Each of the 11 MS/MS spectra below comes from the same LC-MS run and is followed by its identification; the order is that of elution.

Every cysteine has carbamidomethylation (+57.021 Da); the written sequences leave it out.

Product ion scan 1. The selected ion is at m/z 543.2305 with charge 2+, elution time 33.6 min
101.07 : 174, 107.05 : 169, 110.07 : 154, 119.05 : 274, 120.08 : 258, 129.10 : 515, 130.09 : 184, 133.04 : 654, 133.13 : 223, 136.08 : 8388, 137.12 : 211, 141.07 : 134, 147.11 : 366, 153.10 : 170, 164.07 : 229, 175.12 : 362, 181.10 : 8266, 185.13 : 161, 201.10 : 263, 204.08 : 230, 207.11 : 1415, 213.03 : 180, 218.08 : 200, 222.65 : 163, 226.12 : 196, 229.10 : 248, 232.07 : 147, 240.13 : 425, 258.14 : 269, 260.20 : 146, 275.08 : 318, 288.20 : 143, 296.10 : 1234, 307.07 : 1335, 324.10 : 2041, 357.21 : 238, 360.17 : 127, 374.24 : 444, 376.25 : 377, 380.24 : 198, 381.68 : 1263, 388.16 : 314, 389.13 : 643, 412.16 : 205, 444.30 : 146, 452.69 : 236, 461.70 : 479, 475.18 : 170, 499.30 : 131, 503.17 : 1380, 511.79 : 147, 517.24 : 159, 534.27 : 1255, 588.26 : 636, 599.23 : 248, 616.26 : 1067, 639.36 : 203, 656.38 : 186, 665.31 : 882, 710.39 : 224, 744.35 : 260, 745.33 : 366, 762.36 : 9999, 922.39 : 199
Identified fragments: 762.36 (y6); 136.08 (Imm-Y); 324.10 (b2); 503.17 (int PMCN); 381.68 (y6++); 534.27 (y4); 296.10 (a2); 616.26 (int PMCNI); 665.31 (y5); 133.04 (Imm-C(cam)); 389.13 (int CPM); 129.10 (y1-H2O); 461.70 (y7++); 374.24 (y3); 147.11 (y1); 745.33 (y6-NH3); 275.08 (int CN); 388.16 (int CNI); 201.10 (int PM-CO); 229.10 (int PM); 357.21 (y3-NH3); 922.39 (y7); 130.09 (y1-NH3); 517.24 (y4-NH3); 260.20 (y2)
Candidate: YCPMCNIK (secure)

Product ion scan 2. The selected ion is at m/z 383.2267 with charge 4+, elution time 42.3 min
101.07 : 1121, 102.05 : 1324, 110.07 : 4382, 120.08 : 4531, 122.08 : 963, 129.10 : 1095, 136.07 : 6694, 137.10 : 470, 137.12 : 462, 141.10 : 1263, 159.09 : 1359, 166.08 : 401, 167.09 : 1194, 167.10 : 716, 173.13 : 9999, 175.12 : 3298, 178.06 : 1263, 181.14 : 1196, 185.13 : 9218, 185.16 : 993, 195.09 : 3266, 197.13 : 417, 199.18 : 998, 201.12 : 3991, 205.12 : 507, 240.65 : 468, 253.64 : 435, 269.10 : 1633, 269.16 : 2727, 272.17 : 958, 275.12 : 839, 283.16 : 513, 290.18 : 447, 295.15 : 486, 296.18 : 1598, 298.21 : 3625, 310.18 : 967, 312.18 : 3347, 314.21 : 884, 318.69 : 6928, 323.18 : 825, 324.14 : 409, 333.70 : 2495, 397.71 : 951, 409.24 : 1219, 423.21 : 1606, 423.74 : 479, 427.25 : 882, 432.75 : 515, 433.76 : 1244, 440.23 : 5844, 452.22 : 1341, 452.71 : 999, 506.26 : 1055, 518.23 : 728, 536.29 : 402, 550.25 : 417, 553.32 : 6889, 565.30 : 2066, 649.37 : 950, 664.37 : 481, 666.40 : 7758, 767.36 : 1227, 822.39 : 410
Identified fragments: 666.40 (y5); 553.32 (y4); 440.23 (y3); 110.07 (Imm-H); 312.18 (y2); 175.12 (y1); 195.09 (b2); 333.70 (y5++); 565.30 (b5); 423.21 (y3-NH3); 452.22 (b4); 102.05 (Imm-E); 433.76 (y7++); 167.09 (a2); 101.07 (Imm-Q); 649.37 (y5-NH3); 314.21 (int LVT); 323.18 (b3); 432.75 (b8++); 283.16 (b5++); 295.15 (y2-NH3); 664.37 (b6); 423.74 (b8-H2O++); 536.29 (y4-NH3)
Candidate: GHKELVTVLLQHR (secure)

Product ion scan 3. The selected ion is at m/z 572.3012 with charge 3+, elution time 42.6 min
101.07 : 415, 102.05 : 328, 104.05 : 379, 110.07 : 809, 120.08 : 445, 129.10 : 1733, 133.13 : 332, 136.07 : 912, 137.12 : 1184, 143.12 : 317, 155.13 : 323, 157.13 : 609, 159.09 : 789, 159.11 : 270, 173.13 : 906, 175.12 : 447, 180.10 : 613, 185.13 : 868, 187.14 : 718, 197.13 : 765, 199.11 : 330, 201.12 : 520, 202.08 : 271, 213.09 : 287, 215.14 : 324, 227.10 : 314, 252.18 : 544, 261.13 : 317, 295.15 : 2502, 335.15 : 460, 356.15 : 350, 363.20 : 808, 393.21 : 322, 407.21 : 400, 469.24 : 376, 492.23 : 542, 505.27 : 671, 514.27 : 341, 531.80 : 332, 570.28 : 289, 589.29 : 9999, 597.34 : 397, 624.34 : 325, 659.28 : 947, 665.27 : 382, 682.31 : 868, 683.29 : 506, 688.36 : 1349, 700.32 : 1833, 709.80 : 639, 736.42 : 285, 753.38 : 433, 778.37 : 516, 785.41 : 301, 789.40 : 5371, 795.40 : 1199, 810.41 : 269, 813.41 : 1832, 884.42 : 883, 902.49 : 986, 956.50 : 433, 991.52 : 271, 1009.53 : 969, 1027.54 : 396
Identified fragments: 589.29 (y5); 789.40 (y7); 295.15 (y5++); 700.32 (b7); 813.41 (b8); 688.36 (y6); 795.40 (b8-H2O); 902.49 (y8); 1009.53 (b10-H2O); 173.13 (int TV-CO); 682.31 (b7-H2O); 363.20 (y3); 197.13 (int VP); 187.14 (int LT-CO); 505.27 (b10-H2O++); 492.23 (y4); 201.12 (int TV); 683.29 (b7-NH3); 175.12 (y1); 407.21 (b8++); 1027.54 (b10); 469.24 (int PSGNI); 356.15 (int PSGN); 514.27 (b10++); 199.11 (int PE-CO); 102.05 (a1); 215.14 (int LT); 227.10 (int PE); 785.41 (a8)
Candidate: ESKPSGNILTVPETSR (secure)

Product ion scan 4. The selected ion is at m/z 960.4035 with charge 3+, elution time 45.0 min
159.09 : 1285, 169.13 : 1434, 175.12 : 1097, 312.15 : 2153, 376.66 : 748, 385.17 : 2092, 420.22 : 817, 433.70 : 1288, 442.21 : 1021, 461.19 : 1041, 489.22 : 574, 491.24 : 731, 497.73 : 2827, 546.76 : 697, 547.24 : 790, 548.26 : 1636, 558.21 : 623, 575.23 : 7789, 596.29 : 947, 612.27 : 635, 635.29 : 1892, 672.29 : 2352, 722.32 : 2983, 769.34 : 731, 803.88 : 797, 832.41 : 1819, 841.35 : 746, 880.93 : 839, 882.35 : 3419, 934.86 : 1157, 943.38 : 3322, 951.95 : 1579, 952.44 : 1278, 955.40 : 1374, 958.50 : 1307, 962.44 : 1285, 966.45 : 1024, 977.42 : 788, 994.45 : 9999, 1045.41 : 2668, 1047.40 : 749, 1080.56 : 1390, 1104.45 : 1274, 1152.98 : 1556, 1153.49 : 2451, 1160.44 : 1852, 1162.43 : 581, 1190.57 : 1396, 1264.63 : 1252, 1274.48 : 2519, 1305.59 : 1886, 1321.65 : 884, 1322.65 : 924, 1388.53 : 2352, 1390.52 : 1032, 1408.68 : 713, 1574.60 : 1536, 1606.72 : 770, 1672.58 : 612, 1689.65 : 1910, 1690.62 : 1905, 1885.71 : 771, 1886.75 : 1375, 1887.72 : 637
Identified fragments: 994.45 (b9); 575.23 (b5); 882.35 (y8); 943.38 (y16++); 722.32 (y7); 497.73 (b9++); 1045.41 (y9); 1274.48 (y11); 1153.49 (y20++ 13C); 672.29 (b6); 1388.53 (y12); 312.15 (int PVD); 385.17 (b7++); 635.29 (y6); 1305.59 (b12); 1160.44 (y10); 548.26 (y5); 1152.98 (y20++); 1574.60 (y13); 1190.57 (b11); 433.70 (b8++); 159.09 (Imm-W); 1104.45 (y19++); 934.86 (y16-NH3++); 175.12 (y1); 461.19 (b4); 966.45 (a9); 420.22 (int PPPQ); 547.24 (a5); 977.42 (b9-NH3); 376.66 (b7-NH3++); 491.24 (y4); 769.34 (b7); 612.27 (int PVDWN); 558.21 (b5-NH3); 489.22 (b9-NH3++)
Candidate: SGCRNPPPQPVDWNNDYCSSGGMQR (secure)

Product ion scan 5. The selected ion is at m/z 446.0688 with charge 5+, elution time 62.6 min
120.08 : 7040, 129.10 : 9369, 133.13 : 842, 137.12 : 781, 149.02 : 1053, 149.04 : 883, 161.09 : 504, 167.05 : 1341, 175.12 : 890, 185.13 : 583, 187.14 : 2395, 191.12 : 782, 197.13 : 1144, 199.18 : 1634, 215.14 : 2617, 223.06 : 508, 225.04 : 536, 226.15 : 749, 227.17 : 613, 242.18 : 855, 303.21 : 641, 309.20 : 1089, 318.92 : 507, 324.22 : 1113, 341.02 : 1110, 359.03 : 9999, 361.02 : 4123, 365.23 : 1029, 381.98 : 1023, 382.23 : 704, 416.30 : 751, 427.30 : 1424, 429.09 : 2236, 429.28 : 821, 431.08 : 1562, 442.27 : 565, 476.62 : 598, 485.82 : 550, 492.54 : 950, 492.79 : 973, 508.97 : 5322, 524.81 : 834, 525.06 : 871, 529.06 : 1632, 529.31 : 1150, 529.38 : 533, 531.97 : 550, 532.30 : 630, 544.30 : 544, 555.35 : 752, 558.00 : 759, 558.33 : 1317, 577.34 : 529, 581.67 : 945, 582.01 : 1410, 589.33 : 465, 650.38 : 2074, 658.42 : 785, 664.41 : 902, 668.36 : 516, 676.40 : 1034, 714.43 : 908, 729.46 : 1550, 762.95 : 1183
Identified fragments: 120.08 (Imm-F); 508.97 (y13+++); 650.38 (y11++); 729.46 (y6); 582.01 (y15+++ 13C); 558.33 (y14+++ 13C); 762.95 (y13++); 324.22 (y8+++); 365.23 (y6++); 581.67 (y15+++); 714.43 (y12++); 175.12 (y1); 242.18 (b2); 429.28 (y7++); 658.42 (y5); 558.00 (y14+++); 555.35 (b5); 416.30 (y3); 303.21 (y2); 476.62 (y12+++); 442.27 (int KEIA); 485.82 (y8++); 529.38 (y4); 668.36 (int PKAEEL)
Candidate: LKEIAFPKAEELKAELLKR (secure)

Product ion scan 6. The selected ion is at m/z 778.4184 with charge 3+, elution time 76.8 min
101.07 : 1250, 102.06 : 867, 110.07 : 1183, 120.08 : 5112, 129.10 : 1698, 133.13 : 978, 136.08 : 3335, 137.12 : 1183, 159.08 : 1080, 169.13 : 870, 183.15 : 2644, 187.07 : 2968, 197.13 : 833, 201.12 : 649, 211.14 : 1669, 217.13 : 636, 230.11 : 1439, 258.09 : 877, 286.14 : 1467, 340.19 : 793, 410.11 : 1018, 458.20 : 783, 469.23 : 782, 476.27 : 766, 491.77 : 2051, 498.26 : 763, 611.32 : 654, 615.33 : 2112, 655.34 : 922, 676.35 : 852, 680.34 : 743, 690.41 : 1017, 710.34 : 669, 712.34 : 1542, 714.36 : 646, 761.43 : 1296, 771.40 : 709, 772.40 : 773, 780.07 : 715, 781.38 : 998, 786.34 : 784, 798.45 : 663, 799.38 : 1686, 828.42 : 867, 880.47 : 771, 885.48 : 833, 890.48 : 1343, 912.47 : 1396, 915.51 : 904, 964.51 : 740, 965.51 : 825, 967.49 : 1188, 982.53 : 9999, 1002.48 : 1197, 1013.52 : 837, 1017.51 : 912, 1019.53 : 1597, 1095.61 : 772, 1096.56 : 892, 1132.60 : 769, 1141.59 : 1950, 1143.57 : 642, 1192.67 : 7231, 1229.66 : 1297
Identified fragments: 982.53 (y8); 1192.67 (y10); 120.08 (Imm-F); 136.08 (Imm-Y); 187.07 (int GE); 183.15 (int PL-CO); 491.77 (y8++); 1141.59 (b12); 799.38 (b9); 211.14 (int PL); 230.11 (int TQ); 912.47 (b10); 101.07 (Imm-Q); 159.08 (int GE-CO); 781.38 (b9-H2O); 655.34 (b7); 1017.51 (y19-NH3++); 102.06 (Imm-E); 676.35 (b14++); 1013.52 (b11); 885.48 (y7); 965.51 (y8-NH3); 469.23 (b5); 772.40 (parent-H2O+++); 1095.61 (y9); 498.26 (b11-H2O++); 964.51 (y8-H2O); 798.45 (y6); 611.32 (b13-NH3++); 201.12 (int SI)
Candidate: GPKGESVGSITQPLPSSYLIFR (probable)

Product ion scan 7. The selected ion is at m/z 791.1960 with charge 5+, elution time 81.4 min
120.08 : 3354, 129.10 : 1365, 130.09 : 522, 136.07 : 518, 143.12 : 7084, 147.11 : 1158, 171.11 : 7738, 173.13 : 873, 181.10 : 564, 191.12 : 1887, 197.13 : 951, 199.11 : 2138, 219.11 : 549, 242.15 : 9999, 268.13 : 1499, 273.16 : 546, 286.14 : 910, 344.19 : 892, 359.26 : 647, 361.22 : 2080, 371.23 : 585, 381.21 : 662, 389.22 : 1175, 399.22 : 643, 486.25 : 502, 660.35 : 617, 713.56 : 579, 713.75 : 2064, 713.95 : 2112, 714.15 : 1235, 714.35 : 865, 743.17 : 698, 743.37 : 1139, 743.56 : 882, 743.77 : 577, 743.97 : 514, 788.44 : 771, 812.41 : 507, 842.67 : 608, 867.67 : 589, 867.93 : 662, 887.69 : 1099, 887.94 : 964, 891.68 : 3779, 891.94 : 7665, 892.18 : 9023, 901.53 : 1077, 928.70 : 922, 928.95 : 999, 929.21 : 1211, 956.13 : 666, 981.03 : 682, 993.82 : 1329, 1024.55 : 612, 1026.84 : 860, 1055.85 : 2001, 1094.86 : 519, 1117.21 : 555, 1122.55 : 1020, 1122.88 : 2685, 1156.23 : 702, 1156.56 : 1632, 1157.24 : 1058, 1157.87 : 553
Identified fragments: 242.15 (b3); 171.11 (b2); 143.12 (a2); 120.08 (Imm-F); 199.11 (int PT); 361.22 (a4); 1055.85 (y27+++); 191.12 (int AF-CO); 1156.56 (b21-H2O++); 268.13 (int PTS-H2O); 129.10 (y1-H2O); 993.82 (y25+++); 389.22 (b4); 147.11 (y1); 901.53 (y8); 1122.55 (y29+++); 286.14 (int PTS); 1026.84 (y26+++); 1156.23 (y30+++); 981.03 (y17++); 359.26 (y3); 399.22 (int PTSI); 660.35 (y6); 1024.55 (y18++); 371.23 (int LKE); 181.10 (int PT-H2O); 219.11 (int AF); 130.09 (y1-NH3); 136.07 (Imm-Y); 486.25 (int PTSIS)
Candidate: GIAFPTSISVNNCVCHFSPLKSDQDYILKEGDLVK (probable)

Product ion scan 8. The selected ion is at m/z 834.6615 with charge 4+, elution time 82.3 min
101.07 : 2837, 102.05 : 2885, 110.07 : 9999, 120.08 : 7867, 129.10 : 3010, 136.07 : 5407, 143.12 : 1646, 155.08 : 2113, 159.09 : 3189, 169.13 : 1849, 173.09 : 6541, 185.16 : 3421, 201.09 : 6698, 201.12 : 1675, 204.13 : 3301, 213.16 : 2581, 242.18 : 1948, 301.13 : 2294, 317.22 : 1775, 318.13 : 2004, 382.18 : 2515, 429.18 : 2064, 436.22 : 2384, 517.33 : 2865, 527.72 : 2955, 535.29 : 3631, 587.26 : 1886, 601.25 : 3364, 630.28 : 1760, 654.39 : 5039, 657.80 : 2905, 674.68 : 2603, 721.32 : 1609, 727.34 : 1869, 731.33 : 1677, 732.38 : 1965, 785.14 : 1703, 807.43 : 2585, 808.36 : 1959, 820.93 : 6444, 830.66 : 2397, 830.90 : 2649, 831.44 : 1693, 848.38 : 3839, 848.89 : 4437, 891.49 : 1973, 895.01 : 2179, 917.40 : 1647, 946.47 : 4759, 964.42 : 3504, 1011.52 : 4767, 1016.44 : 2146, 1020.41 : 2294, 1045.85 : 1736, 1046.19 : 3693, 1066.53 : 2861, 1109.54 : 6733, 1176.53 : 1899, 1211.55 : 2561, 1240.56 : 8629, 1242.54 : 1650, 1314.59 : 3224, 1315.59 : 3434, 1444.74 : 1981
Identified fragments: 110.07 (Imm-H); 120.08 (Imm-F); 201.09 (b2); 173.09 (a2); 820.93 (y15++); 654.39 (y6); 1011.52 (y18++); 848.89 (b14++ 13C); 848.38 (b14++); 1046.19 (y27+++ 13C); 1315.59 (b11 13C); 601.25 (b10++); 204.13 (y2); 1314.59 (b11); 129.10 (y1-H2O); 527.72 (b9++); 657.80 (b11++); 102.05 (Imm-E); 517.33 (y5); 101.07 (Imm-Q); 674.68 (y18+++); 1211.55 (b21++); 382.18 (int PFH); 1444.74 (y13); 317.22 (y3); 1045.85 (y27+++); 201.12 (int VT)
Candidate: AESDEEKQHFIPFHPVTAENDFLHSLLGK (probable)

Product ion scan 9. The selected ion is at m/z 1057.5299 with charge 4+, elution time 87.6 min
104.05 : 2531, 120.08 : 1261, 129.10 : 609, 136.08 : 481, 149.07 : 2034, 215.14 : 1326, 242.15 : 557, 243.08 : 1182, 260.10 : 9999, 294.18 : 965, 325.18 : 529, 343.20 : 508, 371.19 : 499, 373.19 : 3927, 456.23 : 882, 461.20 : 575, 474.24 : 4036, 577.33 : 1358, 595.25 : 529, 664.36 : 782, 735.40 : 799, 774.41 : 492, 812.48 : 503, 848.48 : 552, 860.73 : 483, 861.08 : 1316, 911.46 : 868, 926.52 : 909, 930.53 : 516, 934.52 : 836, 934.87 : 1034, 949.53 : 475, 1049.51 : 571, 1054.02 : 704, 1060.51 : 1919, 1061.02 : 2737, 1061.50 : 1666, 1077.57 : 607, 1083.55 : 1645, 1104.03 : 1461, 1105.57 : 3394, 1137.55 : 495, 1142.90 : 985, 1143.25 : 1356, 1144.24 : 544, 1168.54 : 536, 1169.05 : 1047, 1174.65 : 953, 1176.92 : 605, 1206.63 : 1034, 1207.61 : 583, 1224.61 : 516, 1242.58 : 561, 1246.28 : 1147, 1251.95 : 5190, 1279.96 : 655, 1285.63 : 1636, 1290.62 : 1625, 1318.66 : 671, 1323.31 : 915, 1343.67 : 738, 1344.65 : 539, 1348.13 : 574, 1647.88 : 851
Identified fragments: 260.10 (b2); 1251.95 (y34+++); 474.24 (b4); 373.19 (b3); 1061.02 (y19++ 13C); 104.05 (Imm-M); 1060.51 (y19++); 1285.63 (b23++); 1290.62 (y23++); 1104.03 (y20++); 577.33 (y5); 215.14 (int IT); 120.08 (Imm-F); 243.08 (b2-NH3); 1206.63 (y11); 1142.90 (y31+++); 294.18 (y2); 1323.31 (y36+++); 456.23 (b4-H2O); 1647.88 (b15); 735.40 (y7); 664.36 (y6); 1343.67 (y12); 129.10 (y1-H2O); 1207.61 (b11-NH3); 461.20 (int PFES); 242.15 (int QI); 848.48 (y8); 1168.54 (y21++); 325.18 (int LNP); 343.20 (int QIT); 371.19 (int SPSV); 860.73 (y23+++); 136.08 (Imm-Y); 949.53 (y9)
Candidate: MQITPETPGRIPVLNPFESPSDYSNLHEQTLASPSVFK (probable)

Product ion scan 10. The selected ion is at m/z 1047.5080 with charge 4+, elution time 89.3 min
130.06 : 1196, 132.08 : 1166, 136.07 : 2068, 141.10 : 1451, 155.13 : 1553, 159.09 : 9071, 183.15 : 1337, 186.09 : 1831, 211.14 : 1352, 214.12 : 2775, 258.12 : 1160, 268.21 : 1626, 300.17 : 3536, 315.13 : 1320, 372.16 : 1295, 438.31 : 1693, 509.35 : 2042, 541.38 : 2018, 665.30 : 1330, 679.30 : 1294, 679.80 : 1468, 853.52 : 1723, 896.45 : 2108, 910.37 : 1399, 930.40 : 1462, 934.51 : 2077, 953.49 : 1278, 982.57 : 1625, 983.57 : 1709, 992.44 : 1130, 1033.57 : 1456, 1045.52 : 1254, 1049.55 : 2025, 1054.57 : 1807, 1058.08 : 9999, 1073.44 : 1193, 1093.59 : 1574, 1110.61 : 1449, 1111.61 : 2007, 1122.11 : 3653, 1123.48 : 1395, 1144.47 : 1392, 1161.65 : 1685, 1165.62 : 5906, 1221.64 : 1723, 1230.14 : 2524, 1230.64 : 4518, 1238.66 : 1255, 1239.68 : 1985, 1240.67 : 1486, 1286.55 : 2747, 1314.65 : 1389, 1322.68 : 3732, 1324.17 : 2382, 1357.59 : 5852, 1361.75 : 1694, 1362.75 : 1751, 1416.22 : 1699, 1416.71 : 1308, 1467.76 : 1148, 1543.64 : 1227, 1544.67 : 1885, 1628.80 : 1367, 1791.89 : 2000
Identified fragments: 1058.08 (y18++); 159.09 (Imm-W); 1165.62 (y21++); 1357.59 (b12); 1230.64 (y22++ 13C); 1322.68 (y24++); 1122.11 (y20++); 214.12 (b2); 1286.55 (b11); 1230.14 (y22++); 896.45 (y15++); 136.07 (Imm-Y); 1049.55 (y18-NH3++); 1791.89 (y15); 1362.75 (y11 13C); 1221.64 (y22-NH3++); 1361.75 (y11); 1093.59 (y19++); 679.80 (b12++ 13C); 1033.57 (y8); 1123.48 (b10); 211.14 (int PI); 183.15 (int PI-CO); 315.13 (int GQE); 679.30 (b12++); 992.44 (b9)
Candidate: VNPSQTHNNMYAWGQESGAPILTDDVSLQVFM(+15.99)DHLKK (probable)

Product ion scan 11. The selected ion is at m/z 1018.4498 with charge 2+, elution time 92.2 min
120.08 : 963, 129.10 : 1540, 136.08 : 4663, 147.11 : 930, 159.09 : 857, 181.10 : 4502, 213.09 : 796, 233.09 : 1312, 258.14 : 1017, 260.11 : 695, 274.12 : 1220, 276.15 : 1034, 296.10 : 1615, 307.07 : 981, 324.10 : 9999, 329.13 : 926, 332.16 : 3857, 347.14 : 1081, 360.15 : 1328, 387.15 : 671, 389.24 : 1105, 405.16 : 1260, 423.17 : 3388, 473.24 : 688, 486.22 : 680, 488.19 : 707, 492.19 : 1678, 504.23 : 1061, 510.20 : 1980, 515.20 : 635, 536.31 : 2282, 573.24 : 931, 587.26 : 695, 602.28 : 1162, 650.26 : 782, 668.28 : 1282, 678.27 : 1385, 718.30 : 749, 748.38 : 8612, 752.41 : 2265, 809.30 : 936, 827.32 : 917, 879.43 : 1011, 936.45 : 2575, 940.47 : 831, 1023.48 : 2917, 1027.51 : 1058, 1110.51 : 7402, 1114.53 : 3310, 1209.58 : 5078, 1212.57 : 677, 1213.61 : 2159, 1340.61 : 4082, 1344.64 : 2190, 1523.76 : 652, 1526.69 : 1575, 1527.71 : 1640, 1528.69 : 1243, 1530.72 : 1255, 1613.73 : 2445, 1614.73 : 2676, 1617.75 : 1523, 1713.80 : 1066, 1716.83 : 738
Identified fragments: 324.10 (b2); 748.38 (y6); 1110.51 (y10); 1209.58 (y11); 136.08 (Imm-Y); 1340.61 (y12); 423.17 (b3); 1023.48 (y9); 1614.73 (y14 13C); 936.45 (y8); 1613.73 (y14); 536.31 (y4); 510.20 (b4); 492.19 (b4-H2O); 296.10 (a2); 1526.69 (y13); 129.10 (y1-H2O); 678.27 (b5-H2O); 360.15 (int PDF); 405.16 (b3-H2O); 274.12 (int SW); 602.28 (int PDFLE); 389.24 (y3); 347.14 (int CVS); 504.23 (int VSWM); 276.15 (y2); 258.14 (y2-H2O); 879.43 (y7); 120.08 (Imm-F); 809.30 (b6-H2O); 147.11 (y1); 329.13 (int CVS-H2O); 827.32 (b6); 159.09 (Imm-W); 213.09 (int PD); 260.11 (int CV); 473.24 (int PDFL)
Candidate: YCVSWMVSSGMPDFLEK (secure)

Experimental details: Sample species: Homo sapiens. The study asks which proteins lenalidomide targets for ubiquitination and degradation in myeloid cells relevant to del(5q) myelodysplastic syndrome. Triplex SILAC-labelled cells treated with DMSO or lenalidomide at several doses were mixed and analysed both after diGly (K-ε-GG) ubiquitin remnant enrichment and at the whole proteome level, each with two label-swapped replicates and basic reversed-phase fractionation. Protease used: trypsin. Precursors were fragmented using HCD.